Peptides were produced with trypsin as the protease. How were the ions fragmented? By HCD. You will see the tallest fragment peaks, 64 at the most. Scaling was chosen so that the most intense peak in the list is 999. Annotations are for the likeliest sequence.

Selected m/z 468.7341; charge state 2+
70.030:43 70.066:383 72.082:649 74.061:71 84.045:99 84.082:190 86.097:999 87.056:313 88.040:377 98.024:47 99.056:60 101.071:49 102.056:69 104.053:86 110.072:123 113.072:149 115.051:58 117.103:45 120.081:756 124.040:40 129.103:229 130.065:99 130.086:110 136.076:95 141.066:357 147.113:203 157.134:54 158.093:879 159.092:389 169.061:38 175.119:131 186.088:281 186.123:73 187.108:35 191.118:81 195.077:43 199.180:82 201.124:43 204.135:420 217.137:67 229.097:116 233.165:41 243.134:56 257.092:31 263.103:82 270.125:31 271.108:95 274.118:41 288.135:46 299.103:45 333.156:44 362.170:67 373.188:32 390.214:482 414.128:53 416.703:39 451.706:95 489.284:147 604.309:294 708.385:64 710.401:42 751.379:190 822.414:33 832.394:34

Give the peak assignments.
158.093  a2
120.081  imm F
72.082  imm V
390.214  y3
204.135  y2
159.092  imm W
88.040  imm D
87.056  a1
604.309  y5
186.088  b2
129.103  y1-H2O
147.113  y1
84.082  imm K-NH3
751.379  y6
489.284  y4
130.086  y1-NH3
263.103  int. FD
186.123  y2-H2O
362.170  int. FDV
333.156  b3
169.061  b2-NH3
187.108  y2-NH3
822.414  y7
373.188  y3-NH3

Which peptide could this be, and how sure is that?
  NAFDVWGK: 99%

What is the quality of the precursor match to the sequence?
The calculated m/z is 468.7323, so the error is +3.8 ppm.